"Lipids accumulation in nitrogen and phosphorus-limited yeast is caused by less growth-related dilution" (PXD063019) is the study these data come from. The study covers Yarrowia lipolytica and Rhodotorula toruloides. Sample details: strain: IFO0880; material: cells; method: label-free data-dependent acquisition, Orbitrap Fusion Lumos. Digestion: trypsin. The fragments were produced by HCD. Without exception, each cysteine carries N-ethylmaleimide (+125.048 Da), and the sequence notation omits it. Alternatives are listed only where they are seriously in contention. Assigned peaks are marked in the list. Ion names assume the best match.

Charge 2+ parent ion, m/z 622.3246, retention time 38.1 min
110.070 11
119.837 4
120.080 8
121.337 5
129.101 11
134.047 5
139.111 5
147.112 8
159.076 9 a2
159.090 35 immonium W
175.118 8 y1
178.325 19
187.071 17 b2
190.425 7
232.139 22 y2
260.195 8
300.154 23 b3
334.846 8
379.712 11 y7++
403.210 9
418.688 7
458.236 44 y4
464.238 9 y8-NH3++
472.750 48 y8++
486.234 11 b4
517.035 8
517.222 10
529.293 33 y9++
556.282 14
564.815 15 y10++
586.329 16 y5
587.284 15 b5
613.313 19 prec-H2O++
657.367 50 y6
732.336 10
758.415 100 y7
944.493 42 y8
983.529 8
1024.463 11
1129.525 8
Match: DALWTAKPEGR (prob. 99%)
Modifications: none; Calculated mass: 1242.6357 Da; Precursor mass error: -0.8 ppm; Explained intensity: 74%; Backbone bonds with an ion: 9 of 10; Measured neutral mass: 1242.635 Da